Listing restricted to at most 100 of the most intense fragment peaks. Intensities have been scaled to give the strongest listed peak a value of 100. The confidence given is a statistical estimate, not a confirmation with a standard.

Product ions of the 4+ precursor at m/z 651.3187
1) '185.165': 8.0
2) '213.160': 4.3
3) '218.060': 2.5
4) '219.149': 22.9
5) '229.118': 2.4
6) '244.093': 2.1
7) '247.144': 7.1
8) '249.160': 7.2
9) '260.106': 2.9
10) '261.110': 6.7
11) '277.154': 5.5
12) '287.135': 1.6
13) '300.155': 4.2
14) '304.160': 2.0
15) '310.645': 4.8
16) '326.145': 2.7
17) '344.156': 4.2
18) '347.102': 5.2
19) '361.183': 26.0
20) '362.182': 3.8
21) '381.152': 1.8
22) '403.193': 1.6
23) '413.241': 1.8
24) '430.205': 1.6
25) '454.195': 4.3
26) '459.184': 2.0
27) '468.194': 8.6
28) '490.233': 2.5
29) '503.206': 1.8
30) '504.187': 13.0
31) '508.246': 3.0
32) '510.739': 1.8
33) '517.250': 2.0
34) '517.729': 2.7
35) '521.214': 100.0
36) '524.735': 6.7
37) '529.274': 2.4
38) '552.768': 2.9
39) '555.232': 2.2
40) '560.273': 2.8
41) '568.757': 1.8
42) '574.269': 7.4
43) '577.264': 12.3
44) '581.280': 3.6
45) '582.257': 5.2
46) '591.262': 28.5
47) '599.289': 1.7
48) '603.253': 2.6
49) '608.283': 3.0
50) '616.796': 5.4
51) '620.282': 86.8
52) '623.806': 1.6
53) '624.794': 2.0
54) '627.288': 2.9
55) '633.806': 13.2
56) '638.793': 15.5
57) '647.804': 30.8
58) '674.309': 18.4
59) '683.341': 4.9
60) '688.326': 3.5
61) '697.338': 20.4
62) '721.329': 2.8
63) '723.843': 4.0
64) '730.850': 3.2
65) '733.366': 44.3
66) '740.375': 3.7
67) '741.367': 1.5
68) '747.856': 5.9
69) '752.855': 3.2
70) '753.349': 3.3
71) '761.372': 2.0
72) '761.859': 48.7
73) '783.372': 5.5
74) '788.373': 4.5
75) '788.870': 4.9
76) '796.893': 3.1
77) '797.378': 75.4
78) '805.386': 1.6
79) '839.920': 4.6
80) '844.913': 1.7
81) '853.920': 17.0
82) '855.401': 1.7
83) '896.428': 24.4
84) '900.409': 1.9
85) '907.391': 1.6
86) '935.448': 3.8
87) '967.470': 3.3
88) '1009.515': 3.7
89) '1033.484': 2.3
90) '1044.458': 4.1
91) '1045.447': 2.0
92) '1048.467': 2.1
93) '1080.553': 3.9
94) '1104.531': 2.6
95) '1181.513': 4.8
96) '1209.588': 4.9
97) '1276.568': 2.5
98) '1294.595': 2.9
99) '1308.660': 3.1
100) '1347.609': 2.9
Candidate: FVNQ(+0.98)HLC(+57.02)GSHLVEALYLVC(+57.02)GER
Est. probability: 0.75
Alternatives: FVN(+0.98)QHLC(+57.02)GSHLVEALYLVC(+57.02)GER (0.25)
The doubt is over which residue is modified.
Observed mass: 2601.246 Da
Interpreted peaks (top candidate):
- 185.165: internal LV-CO
- 213.160: internal LV
- 218.060: internal C(+57.02)G
- 219.149: a2
- 229.118: internal VE
- 244.093: internal NQ(+0.98)
- 247.144: b2
- 249.160: internal LY-CO
- 260.106: internal VC(+57.02)
- 261.110: y4++
- 277.154: internal LY
- 287.135: y2-NH3
- 300.155: internal VEA
- 304.160: y2
- 310.645: y5++
- 347.102: internal C(+57.02)GE
- 361.183: b3
- 381.152: internal NQ(+0.98)H
- 413.241: internal LVEA
- 490.233: b4
- 503.206: y4-H2O
- 504.187: y4-NH3
- 508.246: b13+++
- 521.214: y4
- 582.257: b10-H2O++
- 591.262: b10++
- 599.289: a5
- 603.253: y5-NH3
- 620.282: y5
- 627.288: b5
- 638.793: b11-H2O++
- 647.804: b11++
- 688.326: b12-H2O++
- 697.338: b12++
- 733.366: y6
- 740.375: b6
- 752.855: b13-H2O++
- 753.349: b13-NH3++
- 761.859: b13++
- 788.373: b14-H2O++
- 788.870: b14-NH3++
- 797.378: b14++
- 844.913: b15-H2O++
- 853.920: b15++
- 896.428: y7
- 900.409: b7
- 935.448: b16++
- 1009.515: y8
- 1044.458: b9
- 1080.553: y9
- 1181.513: b10
- 1209.588: y10
- 1294.595: b11
- 1308.660: y11

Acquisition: The sample analysed here came from Homo sapiens. Conditioned medium fractionated with 30 kDa and 3 kDa spin filters; cell lysate short SDS-PAGE and in-gel digestion; nanoUPLC C18 reversed phase coupled to a Q Exactive Plus, positive mode, top-12 HCD, label-free. Recorded for this sample: strain: primary adipose-derived stem cells; medium: StemPro E8 serum- and albumin-free medium; time: 24 h preconditioning; method: nanoUPLC C18 reversed phase, Q Exactive Plus, positive mode, label-free. Peptide fragmentation: HCD.